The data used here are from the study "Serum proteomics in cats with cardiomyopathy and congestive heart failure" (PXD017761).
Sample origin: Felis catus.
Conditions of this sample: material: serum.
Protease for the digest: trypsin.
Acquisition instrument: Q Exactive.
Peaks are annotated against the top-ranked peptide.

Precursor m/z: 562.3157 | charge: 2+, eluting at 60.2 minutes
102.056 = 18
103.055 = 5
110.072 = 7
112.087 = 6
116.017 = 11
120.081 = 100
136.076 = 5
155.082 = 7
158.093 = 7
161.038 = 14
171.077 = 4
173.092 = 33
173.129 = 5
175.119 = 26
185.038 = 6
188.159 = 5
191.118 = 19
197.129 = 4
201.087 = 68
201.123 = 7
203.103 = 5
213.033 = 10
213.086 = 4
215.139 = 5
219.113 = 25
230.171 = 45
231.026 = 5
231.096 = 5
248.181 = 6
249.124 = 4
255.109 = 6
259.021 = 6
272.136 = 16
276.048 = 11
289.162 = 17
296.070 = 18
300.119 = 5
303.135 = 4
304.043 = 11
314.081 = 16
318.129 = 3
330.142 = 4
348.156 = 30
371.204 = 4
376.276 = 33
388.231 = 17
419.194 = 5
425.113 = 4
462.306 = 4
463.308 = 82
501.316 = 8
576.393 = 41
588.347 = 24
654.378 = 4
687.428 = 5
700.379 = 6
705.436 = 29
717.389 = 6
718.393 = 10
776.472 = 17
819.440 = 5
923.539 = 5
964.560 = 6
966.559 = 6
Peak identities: 376.28 y1; 463.31 y2; 576.39 y3; 705.44 y4; 776.47 y5; 923.54 y6; 201.09 b2; 348.16 b3; 419.19 b4; 687.43 y4-18; 330.14 b3-18; 173.09 a2; 173.13 internal IS-28; 191.12 internal FA-28; 201.12 internal IS; 219.11 internal FA; 102.06 imm E; 120.08 imm F; 230.17 whole tag
Peptide call: AEFAEISK(+229.16)
Probability: 99%
Modifications: a TMT 6/10/11-plex tag on K8
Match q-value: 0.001
Protein's organism: Felis catus
Order not shown by the fragments: A1-E2